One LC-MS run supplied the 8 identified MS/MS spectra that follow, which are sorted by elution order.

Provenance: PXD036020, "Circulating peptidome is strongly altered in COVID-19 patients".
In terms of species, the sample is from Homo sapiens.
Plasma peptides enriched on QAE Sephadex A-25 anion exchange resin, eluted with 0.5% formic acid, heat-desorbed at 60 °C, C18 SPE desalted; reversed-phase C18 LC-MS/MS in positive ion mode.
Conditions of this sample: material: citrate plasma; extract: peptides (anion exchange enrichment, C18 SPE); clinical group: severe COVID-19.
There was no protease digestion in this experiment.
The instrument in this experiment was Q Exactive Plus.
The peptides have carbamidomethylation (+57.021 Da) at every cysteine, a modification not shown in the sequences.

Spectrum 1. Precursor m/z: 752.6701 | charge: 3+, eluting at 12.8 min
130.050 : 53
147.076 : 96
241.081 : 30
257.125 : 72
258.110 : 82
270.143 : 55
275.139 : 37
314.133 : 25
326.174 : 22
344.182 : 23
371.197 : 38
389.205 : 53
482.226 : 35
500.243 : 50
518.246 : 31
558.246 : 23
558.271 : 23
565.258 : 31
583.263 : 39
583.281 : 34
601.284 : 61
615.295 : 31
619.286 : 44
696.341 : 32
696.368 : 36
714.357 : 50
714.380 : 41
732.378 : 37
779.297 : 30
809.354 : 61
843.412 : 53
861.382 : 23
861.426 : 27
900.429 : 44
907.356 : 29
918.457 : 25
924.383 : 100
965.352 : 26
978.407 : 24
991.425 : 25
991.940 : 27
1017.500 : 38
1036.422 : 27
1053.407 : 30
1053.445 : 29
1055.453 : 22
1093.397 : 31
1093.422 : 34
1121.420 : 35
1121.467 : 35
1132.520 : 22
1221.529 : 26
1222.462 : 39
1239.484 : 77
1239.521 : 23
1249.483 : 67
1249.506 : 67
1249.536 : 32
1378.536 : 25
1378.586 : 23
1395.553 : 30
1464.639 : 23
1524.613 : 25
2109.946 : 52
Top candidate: SSLTETIEGVDAEDGHGPGEQQ
Certainty: 0.99
Next best: -
Cleavages seen: 15 of 21; Precursor neutral mass: 2254.988 Da
Fragment annotation: 130.050: y1-17, 147.076: y1, 257.125: y2-18, 258.110: y2-17, 270.143: b3-18, 275.139: y2, 326.174: int LTE-18, 344.182: int LTE, 371.197: b4-18, 389.205: b4, 500.243: b5-18, 518.246: b5, 558.246: y5, 601.284: b6-18, 615.295: y6, 619.286: b6, 714.357: b7-18, 732.378: b7, 809.354: y8, 843.412: b8-18, 861.382: y17-17^2, 861.426: b8, 900.429: b9-18, 907.356: y9-17, 918.457: b9, 924.383: y9, 991.425: b20^2, 991.940: b20^2 iso1, 1017.500: b10, 1036.422: y10-17, 1053.407: y10, 1055.453: b21^2, 1132.520: b11, 1222.462: y12-17, 1239.484: y12, 1378.536: y14-17, 1395.553: y14, 1524.613: y15, 2109.946: b21

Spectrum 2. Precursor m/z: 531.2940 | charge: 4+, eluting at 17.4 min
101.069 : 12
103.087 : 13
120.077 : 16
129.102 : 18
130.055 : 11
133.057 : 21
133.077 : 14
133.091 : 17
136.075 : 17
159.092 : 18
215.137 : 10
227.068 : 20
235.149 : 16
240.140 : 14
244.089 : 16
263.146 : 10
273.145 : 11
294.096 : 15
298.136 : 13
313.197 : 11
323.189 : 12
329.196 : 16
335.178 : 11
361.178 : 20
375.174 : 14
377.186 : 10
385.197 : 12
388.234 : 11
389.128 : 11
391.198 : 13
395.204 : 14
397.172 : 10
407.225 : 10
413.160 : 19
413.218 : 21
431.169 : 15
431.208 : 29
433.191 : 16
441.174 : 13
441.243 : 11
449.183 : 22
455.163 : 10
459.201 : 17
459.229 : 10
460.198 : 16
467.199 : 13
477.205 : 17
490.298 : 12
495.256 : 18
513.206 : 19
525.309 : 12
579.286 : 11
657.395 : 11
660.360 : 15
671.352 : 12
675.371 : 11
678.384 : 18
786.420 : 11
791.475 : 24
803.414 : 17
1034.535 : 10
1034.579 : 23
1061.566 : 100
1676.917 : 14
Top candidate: YVKVTSIQDWVQKTIAEN
Certainty: 0.99
Next best: -
Cleavages seen: 9 of 17; Precursor neutral mass: 2121.147 Da
Fragment annotation: 101.069: imm(Q), 133.057: y1, 136.075: imm(Y), 159.092: imm(W), 235.149: a2, 244.089: y2-18, 263.146: b2, 490.298: b4, 660.360: b11^2, 675.371: y6, 678.384: b6, 786.420: y7-17, 791.475: b7, 803.414: y7, 1034.535: b9, 1061.566: precursor^2, 1676.917: b14

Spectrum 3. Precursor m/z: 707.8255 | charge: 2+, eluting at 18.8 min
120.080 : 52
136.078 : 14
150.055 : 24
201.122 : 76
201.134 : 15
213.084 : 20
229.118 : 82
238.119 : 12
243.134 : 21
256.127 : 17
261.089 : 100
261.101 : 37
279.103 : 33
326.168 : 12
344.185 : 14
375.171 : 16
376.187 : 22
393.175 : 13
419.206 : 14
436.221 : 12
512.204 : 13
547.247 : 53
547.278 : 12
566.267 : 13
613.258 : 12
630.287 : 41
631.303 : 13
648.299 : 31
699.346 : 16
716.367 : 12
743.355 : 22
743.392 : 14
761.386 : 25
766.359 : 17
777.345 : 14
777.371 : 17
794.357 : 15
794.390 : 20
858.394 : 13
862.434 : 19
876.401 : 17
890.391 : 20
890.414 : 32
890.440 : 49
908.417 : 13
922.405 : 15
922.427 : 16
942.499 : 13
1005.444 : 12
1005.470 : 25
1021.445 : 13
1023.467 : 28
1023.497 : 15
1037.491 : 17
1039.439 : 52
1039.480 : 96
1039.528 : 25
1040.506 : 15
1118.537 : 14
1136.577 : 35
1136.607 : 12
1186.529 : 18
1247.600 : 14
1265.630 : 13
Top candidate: DIFPGTYQTLEM
Certainty: 0.90
Next best: -
Cleavages seen: 8 of 11; Precursor neutral mass: 1413.636 Da
Fragment annotation: 120.080: imm(F), 136.078: imm(Y), 150.055: y1, 201.122: a2, 229.118: b2, 238.119: int PGT-18, 243.134: int LE, 256.127: int PGT, 261.089: y2-18, 279.103: y2, 326.168: int TLE-18, 344.185: int TLE, 375.171: int TYQ-18, 376.187: b3, 393.175: int TYQ, 547.247: int PGTYQ, 631.303: b6, 648.299: int PGTYQT, 699.346: precursor-17^2, 766.359: y6-18, 794.357: b7, 922.427: b8, 1005.470: b9-18, 1021.445: y9-18, 1023.467: b9, 1039.480: y9, 1118.537: b10-18, 1136.577: b10, 1186.529: y10, 1247.600: b11-18, 1265.630: b11

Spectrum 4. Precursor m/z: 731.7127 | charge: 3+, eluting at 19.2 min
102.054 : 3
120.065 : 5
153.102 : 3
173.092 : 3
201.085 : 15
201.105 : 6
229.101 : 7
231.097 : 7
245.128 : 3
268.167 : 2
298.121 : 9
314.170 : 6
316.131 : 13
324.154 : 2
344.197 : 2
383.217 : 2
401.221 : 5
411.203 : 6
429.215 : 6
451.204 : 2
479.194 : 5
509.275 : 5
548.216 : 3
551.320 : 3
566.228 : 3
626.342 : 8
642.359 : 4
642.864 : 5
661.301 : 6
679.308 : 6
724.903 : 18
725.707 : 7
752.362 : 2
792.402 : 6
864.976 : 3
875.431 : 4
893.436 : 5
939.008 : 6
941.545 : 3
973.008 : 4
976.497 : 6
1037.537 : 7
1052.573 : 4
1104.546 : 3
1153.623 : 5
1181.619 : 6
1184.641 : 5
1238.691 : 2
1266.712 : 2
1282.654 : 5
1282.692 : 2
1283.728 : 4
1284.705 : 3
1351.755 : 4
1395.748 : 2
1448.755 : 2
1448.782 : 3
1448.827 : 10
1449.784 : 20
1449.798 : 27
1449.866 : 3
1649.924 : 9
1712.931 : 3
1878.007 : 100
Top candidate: SPMYSIITPNILRLESEET
Certainty: 0.99
Next best: -
Cleavages seen: 11 of 18; Precursor neutral mass: 2192.116 Da
Fragment annotation: 102.054: y1-18, 120.065: y1, 201.105: int PM-28, 229.101: int PM, 231.097: y2-18, 298.121: b3-18, 316.131: b3, 451.204: a4, 479.194: b4, 548.216: b5-18, 566.228: b5, 661.301: b6-18, 679.308: b6, 725.707: precursor-18^3, 792.402: b7, 864.976: b15^2, 875.431: b8-18, 893.436: b8, 973.008: b17^2, 976.497: y8, 1037.537: b18^2, 1104.546: b10, 1282.654: y11-18, 1878.007: y16

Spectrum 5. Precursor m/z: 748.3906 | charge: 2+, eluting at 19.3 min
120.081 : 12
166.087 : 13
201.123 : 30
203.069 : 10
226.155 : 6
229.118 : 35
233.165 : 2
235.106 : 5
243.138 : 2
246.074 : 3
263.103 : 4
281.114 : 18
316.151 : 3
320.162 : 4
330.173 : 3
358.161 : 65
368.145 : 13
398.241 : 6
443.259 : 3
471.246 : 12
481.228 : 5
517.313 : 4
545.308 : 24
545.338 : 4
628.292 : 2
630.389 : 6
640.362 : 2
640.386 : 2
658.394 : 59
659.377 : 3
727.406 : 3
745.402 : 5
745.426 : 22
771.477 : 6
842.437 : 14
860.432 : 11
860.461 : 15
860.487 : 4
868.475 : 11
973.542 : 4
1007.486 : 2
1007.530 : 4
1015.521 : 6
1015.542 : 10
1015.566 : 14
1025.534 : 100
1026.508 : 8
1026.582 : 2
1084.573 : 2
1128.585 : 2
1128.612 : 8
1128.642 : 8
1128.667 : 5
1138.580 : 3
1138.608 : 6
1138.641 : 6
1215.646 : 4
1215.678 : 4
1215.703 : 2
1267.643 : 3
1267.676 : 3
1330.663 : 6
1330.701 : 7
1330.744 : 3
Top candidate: DLEIPKTAFISDF
Certainty: 0.99
Next best: -
Cleavages seen: 8 of 12; Precursor neutral mass: 1494.767 Da
Fragment annotation: 120.081: imm(F), 166.087: y1, 201.123: a2, 203.069: int SD, 226.155: int PK, 229.118: b2, 243.138: int LE, 263.103: y2-18, 281.114: y2, 316.151: int ISD, 320.162: int TAF, 330.173: a3, 358.161: b3, 368.145: y3, 398.241: int PKTA, 471.246: b4, 481.228: y4, 545.308: int PKTAF, 628.292: y5, 658.394: int PKTAFI, 868.475: b8, 1007.530: y9-18, 1015.542: b9, 1025.534: y9, 1128.642: b10, 1138.608: y10, 1215.678: b11, 1267.643: y11, 1330.701: b12

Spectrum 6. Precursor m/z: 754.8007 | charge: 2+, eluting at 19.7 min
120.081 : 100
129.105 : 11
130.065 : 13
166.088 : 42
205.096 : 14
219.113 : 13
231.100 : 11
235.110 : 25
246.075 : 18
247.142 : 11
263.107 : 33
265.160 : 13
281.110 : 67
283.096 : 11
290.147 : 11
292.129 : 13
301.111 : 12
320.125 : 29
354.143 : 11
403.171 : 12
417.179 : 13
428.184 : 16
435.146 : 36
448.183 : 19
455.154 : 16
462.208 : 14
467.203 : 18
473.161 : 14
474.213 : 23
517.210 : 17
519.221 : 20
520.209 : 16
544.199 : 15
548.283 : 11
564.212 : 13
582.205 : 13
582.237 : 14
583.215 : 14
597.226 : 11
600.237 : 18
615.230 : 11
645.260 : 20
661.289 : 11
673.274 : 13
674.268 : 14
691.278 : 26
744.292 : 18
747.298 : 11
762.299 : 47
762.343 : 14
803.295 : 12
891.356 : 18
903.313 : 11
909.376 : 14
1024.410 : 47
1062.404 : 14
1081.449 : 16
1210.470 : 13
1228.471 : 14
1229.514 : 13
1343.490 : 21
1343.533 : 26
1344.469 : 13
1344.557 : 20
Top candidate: FAGGDAGDAFDGFDF
Certainty: 0.98
Next best: -
Cleavages seen: 10 of 14; Precursor neutral mass: 1507.587 Da
Fragment annotation: 120.081: imm(F), 166.088: y1, 205.096: int GF, 219.113: b2, 263.107: y2-18, 281.110: y2, 301.111: int AGGD, 320.125: int FDG, 428.184: y3, 435.146: int DGFD, 448.183: b5, 467.203: y4-18, 519.221: b6, 582.205: y5-18, 600.237: y5, 673.274: b8-18, 691.278: b8, 744.292: b9-18, 747.298: y6, 762.299: b9, 891.356: b10-18, 909.376: b10, 1024.410: b11, 1081.449: b12, 1210.470: b13-18, 1228.471: b13, 1343.533: b14, 1344.557: b14 iso1

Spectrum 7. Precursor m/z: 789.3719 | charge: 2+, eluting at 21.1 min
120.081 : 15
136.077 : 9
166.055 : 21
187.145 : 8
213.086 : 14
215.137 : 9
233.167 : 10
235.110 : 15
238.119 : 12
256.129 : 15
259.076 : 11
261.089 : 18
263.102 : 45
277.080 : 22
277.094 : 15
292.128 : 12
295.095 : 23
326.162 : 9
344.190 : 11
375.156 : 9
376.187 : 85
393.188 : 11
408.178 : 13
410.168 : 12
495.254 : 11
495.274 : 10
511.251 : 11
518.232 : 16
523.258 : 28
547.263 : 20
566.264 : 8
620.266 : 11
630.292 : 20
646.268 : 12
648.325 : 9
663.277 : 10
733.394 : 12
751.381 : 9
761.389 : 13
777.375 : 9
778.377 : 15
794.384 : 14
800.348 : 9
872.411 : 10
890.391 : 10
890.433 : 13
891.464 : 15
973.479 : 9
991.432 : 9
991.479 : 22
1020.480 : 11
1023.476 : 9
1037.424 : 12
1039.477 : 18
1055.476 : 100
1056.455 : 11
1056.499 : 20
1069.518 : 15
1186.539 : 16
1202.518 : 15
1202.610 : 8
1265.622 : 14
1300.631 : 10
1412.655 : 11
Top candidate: FDIFPGTYQTLEM(ox)
Certainty: 0.99
Next best: -
Cleavages seen: 8 of 12; Precursor neutral mass: 1576.729 Da
Fragment annotation: 120.081: imm(F), 136.077: imm(Y), 166.055: y1, 187.145: int TL-28, 215.137: int TL, 235.110: a2, 238.119: int PGT-18, 256.129: int PGT, 263.102: b2, 277.080: y2-18, 292.128: int YQ, 295.095: y2, 376.187: b3, 408.178: y3, 495.254: a4, 523.258: b4, 620.266: y5-17, 778.377: b7, 800.348: y6, 991.479: y9-64, 1055.476: y9, 1069.518: b9, 1202.518: y10, 1265.622: b11-18, 1412.655: b12

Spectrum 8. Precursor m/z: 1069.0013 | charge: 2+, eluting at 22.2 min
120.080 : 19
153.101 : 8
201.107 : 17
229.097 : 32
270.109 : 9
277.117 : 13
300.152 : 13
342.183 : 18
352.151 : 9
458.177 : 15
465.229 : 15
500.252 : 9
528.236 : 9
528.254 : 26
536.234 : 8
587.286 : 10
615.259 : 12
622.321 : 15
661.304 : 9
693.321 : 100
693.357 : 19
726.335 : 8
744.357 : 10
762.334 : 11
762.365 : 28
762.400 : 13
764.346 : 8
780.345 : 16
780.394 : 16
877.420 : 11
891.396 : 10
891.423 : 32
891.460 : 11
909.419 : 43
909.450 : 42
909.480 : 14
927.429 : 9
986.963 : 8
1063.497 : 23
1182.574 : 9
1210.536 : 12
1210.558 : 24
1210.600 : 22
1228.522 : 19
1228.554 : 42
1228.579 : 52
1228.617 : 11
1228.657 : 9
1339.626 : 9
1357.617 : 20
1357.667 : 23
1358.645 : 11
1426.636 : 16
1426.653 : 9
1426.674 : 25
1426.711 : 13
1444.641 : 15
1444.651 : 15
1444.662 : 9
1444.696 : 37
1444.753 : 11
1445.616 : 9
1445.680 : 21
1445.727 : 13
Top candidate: DTASTGKTFPGFFSPMLGEF
Certainty: 0.90
Next best: -
Cleavages seen: 9 of 19; Precursor neutral mass: 2135.988 Da
Fragment annotation: 120.080: imm(F), 201.107: int PM-28, 229.097: int PM, 270.109: b3-18, 277.117: y2-18, 300.152: int LGE, 342.183: int PML, 352.151: y3, 458.177: b5-18, 465.229: y4, 528.236: int PMLGE, 661.304: b7, 693.321: y6, 744.357: b8-18, 762.334: y7-18, 762.365: b8, 780.345: y7, 891.423: b9-18, 909.419: b9, 927.429: y8, 1063.497: b11, 1182.574: a12, 1210.558: b12, 1228.579: y11, 1339.626: b13-18, 1357.617: y12-18, 1357.667: b13, 1426.674: b14-18, 1444.662: b14